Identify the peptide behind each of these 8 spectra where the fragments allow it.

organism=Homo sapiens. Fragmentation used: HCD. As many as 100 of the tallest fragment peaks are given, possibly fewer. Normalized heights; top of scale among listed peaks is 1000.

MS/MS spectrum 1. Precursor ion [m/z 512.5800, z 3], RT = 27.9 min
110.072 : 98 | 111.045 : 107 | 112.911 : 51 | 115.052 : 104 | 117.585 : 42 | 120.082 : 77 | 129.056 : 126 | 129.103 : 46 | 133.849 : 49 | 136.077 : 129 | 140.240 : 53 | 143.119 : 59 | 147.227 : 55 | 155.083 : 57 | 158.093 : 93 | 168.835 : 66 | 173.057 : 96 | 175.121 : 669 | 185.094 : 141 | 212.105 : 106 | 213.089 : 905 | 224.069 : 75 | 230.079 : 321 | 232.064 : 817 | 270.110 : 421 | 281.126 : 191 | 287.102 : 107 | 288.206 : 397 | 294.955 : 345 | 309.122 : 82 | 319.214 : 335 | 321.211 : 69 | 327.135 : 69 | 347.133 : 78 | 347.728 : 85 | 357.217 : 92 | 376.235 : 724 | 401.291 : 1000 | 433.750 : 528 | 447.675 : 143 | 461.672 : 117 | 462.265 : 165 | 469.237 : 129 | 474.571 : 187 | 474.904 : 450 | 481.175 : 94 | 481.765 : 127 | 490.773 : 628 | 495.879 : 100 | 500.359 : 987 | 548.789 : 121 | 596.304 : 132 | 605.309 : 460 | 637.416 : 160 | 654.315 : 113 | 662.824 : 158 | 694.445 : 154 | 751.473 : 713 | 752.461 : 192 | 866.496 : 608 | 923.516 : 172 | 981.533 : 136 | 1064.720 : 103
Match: GGPDGGDGGN(deam)GGHVILR
Probability: 99%
Competing matches: none
Cleavages seen: 13 of 16 | From protein: Mitochondrial ribosome-associated GTPase 2 (MTG2, Q9H4K7) | Residues: 101-117 | Protein's organism: Homo sapiens | Stretches of unproven order: G5-D7
Peaks accounted for:
mz,ion
175.121,y1
288.206,y2
401.291,y3
500.359,y4
637.416,y5
319.214,y5^2
694.445,y6
347.728,y6^2
751.473,y7
376.235,y7^2
866.496,y8
433.750,y8^2
923.516,y9
462.265,y9^2
490.773,y10^2
605.309,y13^2
662.824,y14^2
474.571,y15^3
115.052,b2
212.105,b3
327.135,b4
158.093,y1-NH3
596.304,y13-H2O^2
654.315,y14-NH3^2
309.122,b4-H2O
155.083,internal GP
173.057,internal DG
185.094,internal PD-CO
213.089,internal PD
230.079,internal DGG
270.110,internal GPD
287.102,internal GGDG
110.072,imm(H)

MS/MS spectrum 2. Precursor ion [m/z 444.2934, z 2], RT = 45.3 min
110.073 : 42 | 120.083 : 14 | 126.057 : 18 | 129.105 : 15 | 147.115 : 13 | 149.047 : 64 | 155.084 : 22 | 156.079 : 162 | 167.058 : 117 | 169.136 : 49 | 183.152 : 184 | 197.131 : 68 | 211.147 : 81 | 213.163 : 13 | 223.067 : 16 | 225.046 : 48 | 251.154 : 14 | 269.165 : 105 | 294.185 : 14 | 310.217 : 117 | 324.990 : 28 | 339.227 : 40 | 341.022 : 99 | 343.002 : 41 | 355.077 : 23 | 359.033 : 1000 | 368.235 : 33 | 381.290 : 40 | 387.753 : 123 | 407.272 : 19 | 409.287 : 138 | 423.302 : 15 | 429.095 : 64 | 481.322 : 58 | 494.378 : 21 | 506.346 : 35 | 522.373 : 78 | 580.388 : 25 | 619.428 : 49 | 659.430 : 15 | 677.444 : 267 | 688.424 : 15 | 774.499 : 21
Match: LPPVLVLH
Probability: 99%
Competing matches: none
Cleavages seen: 7 of 7 | From protein: Ubiquitin carboxyl-terminal hydrolase 10 (USP10, Q14694) | Residues: 678-685 | Protein's organism: Homo sapiens | Stretches of unproven order: none
Peaks accounted for:
mz,ion
156.079,y1
269.165,y2
368.235,y3
481.322,y4
580.388,y5
677.444,y6
339.227,y6^2
774.499,y7
387.753,y7^2
211.147,b2
407.272,b4
619.428,b6
251.154,y2-H2O
183.152,a2
294.185,internal PPV
310.217,internal PVL
409.287,internal PVLV
522.373,internal PVLVL
110.073,imm(H)

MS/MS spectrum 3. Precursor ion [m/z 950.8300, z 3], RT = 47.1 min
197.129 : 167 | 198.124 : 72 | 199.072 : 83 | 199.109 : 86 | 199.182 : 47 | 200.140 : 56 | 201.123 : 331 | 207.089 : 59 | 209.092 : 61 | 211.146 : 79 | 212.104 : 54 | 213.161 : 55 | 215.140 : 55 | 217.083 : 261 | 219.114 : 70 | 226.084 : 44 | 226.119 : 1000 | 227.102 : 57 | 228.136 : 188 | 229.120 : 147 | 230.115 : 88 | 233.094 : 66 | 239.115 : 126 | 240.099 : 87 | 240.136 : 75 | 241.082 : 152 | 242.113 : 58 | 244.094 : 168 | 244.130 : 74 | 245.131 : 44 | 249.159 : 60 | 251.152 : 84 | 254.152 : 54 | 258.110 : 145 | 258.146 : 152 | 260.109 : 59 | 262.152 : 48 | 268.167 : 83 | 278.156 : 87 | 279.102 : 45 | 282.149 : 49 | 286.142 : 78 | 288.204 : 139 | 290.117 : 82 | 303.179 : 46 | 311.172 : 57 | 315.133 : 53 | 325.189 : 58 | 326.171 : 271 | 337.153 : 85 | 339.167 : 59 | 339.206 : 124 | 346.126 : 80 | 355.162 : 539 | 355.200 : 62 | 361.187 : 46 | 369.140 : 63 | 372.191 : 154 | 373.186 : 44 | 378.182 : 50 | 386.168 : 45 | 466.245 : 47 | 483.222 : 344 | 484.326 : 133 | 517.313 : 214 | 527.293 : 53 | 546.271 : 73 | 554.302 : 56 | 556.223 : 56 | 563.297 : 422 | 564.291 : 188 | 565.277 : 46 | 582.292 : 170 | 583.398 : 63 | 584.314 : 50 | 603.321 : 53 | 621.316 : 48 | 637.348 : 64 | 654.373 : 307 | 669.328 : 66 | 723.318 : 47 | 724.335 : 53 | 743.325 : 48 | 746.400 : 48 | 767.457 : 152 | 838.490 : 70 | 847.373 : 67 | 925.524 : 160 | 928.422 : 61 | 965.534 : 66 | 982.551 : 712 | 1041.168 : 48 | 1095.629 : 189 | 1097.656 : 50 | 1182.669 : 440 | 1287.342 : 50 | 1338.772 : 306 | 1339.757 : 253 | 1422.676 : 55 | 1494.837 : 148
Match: SLPQEQVSEELDGVGVSIGSAIHTQLR picked at isotope +1
Probability: 90%
Competing matches: none
Cleavages seen: 12 of 26 | From protein: Prominin-2 (PROM2, Q8N271) | Residues: 216-242 | Protein's organism: Homo sapiens | Stretches of unproven order: S1-L2, P3-D12, G13-V14, G15-V16, T24-Q25, L26-R27
Peaks accounted for:
mz,ion
288.204,y2
517.313,y4
654.373,y5
767.457,y6
838.490,y7
925.524,y8
982.551,y9
1095.629,y10
1182.669,y11
1338.772,y13
1494.837,y15
201.123,b2
637.348,y5-NH3
965.534,y9-NH3
226.119,internal GVS-H2O
240.136,internal SIG-H2O
244.130,internal GVS
258.146,internal SIG
286.142,internal LDG
337.153,internal PQE-H2O
339.206,internal LPQ
346.126,internal SEE
355.162,internal PQE
386.168,internal QEQ
483.222,internal PQEQ
582.292,internal PQEQV
669.328,internal PQEQVS

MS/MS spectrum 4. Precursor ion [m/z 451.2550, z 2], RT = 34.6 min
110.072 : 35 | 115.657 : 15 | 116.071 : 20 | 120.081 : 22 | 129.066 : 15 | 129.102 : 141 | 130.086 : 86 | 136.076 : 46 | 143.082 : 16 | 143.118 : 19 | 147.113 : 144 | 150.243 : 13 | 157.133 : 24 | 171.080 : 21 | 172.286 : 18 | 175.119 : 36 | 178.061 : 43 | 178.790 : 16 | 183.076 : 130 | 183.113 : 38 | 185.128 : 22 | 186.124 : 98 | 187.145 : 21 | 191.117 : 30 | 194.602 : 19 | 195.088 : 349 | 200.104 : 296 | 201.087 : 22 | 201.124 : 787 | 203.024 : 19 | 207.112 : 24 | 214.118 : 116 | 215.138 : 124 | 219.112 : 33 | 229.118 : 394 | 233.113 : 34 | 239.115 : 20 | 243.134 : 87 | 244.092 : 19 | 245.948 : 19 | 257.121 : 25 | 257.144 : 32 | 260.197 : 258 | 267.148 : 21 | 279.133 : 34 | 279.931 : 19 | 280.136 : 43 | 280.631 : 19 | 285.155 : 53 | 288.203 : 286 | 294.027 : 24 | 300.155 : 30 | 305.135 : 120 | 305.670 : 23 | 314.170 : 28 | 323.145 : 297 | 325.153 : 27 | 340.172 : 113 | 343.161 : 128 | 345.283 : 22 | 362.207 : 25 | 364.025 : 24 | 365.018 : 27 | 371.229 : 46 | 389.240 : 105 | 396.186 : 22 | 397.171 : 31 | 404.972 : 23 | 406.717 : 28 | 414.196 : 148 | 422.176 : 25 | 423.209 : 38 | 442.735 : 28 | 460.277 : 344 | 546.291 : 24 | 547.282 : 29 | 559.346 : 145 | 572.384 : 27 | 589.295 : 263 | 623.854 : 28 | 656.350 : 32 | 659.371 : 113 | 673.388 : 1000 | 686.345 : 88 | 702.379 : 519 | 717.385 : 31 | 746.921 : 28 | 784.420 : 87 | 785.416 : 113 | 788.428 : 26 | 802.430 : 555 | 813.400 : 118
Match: VENVAELK
Probability: 99%
Competing matches: none
Cleavages seen: 7 of 7 | From protein: Glycogen phosphorylase, liver form (PYGL, P06737) | Residues: 22-29 | Protein's organism: Homo sapiens | Stretches of unproven order: none
Peaks accounted for:
mz,ion
147.113,y1
260.197,y2
389.240,y3
460.277,y4
559.346,y5
673.388,y6
802.430,y7
229.118,b2
343.161,b3
129.102,y1-H2O
130.086,y1-NH3
371.229,y3-H2O
784.420,y7-H2O
325.153,b3-H2O
201.124,a2
183.076,internal AE-H2O
186.124,internal NV-CO
201.087,internal AE
214.118,internal NV
215.138,internal EL-CO
243.134,internal EL
244.092,internal EN
285.155,internal NVA
300.155,internal VAE
314.170,internal AEL
414.196,internal ENVA

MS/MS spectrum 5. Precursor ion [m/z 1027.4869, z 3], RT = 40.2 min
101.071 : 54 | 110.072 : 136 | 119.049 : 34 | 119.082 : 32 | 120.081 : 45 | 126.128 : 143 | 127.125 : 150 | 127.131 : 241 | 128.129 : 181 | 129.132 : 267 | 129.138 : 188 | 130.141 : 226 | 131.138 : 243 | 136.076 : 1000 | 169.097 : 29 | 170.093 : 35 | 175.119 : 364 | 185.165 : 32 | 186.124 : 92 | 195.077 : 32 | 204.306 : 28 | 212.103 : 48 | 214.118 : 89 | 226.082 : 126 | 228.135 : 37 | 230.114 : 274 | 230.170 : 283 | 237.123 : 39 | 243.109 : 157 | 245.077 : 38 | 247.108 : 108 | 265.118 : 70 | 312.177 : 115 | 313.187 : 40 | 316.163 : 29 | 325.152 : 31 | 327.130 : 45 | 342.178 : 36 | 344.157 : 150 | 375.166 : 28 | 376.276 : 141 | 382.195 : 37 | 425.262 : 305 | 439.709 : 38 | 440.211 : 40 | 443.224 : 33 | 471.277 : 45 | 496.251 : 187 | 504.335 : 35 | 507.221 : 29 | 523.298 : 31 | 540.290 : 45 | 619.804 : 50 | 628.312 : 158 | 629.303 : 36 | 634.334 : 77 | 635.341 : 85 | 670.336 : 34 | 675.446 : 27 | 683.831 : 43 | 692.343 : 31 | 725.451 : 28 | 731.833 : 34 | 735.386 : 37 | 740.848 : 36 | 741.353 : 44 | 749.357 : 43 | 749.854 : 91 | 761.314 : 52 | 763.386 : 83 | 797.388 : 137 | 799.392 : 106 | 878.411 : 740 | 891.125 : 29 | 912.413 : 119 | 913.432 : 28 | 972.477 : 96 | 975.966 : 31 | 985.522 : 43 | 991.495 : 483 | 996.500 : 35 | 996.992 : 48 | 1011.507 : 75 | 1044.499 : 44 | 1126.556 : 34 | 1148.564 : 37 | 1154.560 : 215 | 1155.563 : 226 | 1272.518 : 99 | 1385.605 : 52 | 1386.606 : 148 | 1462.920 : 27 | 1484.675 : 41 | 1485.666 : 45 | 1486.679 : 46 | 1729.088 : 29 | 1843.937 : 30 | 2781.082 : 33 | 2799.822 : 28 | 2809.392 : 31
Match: TKGPSYEDLYTQNVVINMDDQEDLHR
Probability: 90%
Competing matches: none
Cleavages seen: 11 of 25 | From protein: General transcription factor IIE subunit 1 (GTF2E1, P29083) | Residues: 241-266 | Protein's organism: Homo sapiens | Stretches of unproven order: T1-T11, Q12-N13, N17-D19, Q21-E22
Peaks accounted for:
mz,ion
175.119,y1
312.177,y2
425.262,y3
540.290,y4
797.388,y6
912.413,y7
1272.518,y10
1385.605,y11
1484.675,y12
913.432,y15^2
749.357,b13^2
313.187,internal NVV
342.178,internal QNV
344.157,internal TQN
443.224,internal TQNV
507.221,internal YTQN
101.071,imm(Q)
110.072,imm(H)
136.076,imm(Y)
1485.666,y12 isotope
1486.679,y12 2nd isotope

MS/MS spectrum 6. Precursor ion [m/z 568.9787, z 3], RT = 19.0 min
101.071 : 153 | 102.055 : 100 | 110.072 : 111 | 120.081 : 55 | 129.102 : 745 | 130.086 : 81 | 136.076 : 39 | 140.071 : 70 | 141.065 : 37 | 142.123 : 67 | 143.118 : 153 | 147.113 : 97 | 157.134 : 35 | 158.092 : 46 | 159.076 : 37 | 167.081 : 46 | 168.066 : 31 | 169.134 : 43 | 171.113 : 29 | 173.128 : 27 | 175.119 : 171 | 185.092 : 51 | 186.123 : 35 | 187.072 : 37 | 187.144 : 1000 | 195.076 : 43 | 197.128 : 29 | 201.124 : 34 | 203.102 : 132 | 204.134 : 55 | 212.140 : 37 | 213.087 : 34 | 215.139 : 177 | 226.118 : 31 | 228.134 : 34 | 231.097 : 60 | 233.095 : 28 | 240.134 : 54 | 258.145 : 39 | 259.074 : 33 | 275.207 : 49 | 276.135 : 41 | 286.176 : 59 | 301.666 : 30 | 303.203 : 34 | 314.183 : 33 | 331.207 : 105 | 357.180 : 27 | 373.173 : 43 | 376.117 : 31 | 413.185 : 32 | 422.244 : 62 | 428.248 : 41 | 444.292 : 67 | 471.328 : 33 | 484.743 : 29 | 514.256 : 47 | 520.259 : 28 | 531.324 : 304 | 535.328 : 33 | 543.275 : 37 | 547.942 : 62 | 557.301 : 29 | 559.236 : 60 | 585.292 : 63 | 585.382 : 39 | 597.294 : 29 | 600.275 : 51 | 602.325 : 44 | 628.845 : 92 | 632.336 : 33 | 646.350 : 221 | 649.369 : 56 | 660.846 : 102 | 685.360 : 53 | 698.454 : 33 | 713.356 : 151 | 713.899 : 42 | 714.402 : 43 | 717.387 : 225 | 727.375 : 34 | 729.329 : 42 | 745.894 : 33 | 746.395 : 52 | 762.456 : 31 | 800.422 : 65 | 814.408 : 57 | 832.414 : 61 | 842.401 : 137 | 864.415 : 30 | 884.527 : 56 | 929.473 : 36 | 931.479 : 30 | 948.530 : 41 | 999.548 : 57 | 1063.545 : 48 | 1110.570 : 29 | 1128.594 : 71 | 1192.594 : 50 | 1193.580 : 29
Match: TIAVKEDGELNLM(ox)KK
Probability: 99%
Competing matches: none
Cleavages seen: 11 of 14 | From protein: FACT complex subunit SPT16 (SUPT16H, Q9Y5B9) | Residues: 171-185 | Protein's organism: Homo sapiens | Stretches of unproven order: T1-I2, D7-E9
Peaks accounted for:
mz,ion
147.113,y1
275.207,y2
422.244,y3
535.328,y4
649.369,y5
762.456,y6
1063.545,y9
1192.594,y10
660.846,y11^2
745.894,y13^2
215.139,b2
286.176,b3
129.102,y1-H2O
130.086,y1-NH3
471.328,y4-CH4SO
632.336,y5-NH3
698.454,y6-CH4SO
999.548,y9-CH4SO
1128.594,y10-CH4SO
628.845,y11-CH4SO^2
713.899,y13-CH4SO^2
197.128,b2-H2O
187.144,a2
373.173,internal KED
428.248,internal AVKE
102.055,imm(E)
714.402,y13-CH4SO^2 isotope
746.395,y13^2 isotope
Likely interfering peptide: ERVM(ox)EIVDADEKVR (3+), giving y1 175.119, y4 531.324, y5 646.350, y6 717.387, y7 832.414, y8 931.479

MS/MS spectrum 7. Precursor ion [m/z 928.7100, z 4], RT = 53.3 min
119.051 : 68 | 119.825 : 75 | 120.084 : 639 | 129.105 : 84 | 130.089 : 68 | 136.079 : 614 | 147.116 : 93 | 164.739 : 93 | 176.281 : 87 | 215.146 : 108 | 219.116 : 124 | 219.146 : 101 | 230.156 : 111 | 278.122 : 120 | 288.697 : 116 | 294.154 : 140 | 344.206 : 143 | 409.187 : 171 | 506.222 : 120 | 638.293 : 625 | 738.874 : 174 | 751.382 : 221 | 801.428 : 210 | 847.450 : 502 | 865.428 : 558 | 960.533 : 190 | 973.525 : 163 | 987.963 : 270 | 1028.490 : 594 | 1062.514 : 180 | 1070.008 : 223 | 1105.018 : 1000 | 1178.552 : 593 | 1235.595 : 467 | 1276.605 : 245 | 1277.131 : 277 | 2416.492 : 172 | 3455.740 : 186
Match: QYGLLKKGYGLC(cam)HGSAGNAYAFLTLYNLTQDM(ox)K
Probability: 60%
Competing matches: none
Peaks accounted for:
mz,ion
638.293,y5
1028.490,y8
1070.008,b20^2
506.222,y8-NH3^2
751.382,b13-NH3^2
1277.131,b24-H2O^2

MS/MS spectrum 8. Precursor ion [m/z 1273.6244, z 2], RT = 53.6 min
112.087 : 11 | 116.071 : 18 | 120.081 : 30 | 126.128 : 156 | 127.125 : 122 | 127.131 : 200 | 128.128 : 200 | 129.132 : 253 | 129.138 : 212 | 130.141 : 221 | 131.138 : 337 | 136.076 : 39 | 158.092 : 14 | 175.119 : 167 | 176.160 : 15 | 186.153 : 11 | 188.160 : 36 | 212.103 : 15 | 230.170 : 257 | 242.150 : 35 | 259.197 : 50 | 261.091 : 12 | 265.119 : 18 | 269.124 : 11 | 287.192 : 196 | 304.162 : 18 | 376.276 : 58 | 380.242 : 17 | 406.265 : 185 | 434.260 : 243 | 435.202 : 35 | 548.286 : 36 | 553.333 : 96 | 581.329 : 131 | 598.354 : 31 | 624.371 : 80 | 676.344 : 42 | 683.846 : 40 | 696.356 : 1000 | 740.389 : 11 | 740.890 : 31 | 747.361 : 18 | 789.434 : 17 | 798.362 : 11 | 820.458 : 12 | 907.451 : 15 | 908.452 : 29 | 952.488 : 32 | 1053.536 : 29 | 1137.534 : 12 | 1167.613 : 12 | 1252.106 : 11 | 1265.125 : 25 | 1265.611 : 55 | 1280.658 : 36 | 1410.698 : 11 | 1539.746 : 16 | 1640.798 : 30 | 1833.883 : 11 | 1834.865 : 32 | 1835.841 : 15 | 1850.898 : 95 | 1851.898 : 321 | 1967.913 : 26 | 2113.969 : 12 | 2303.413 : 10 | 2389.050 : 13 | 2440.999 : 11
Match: TKGFFDPNTEENLTYLQLMER
Probability: 90%
Competing matches: none
Cleavages seen: 11 of 20 | From protein: Plectin (PLEC, Q15149) | Residues: 4224-4244 | Protein's organism: Homo sapiens | Stretches of unproven order: T1-D6, P7-E10, N12-L13
Peaks accounted for:
mz,ion
175.119,y1
304.162,y2
435.202,y3
548.286,y4
676.344,y5
789.434,y6
952.488,y7
1053.536,y8
1280.658,y10
1850.898,y15
1137.534,b10
747.361,b13^2
158.092,y1-NH3
696.356,y11-H2O^2
1833.883,y15-NH3
1265.125,precursor-NH3^2
112.087,imm(R-NH3)
120.081,imm(F)
136.076,imm(Y)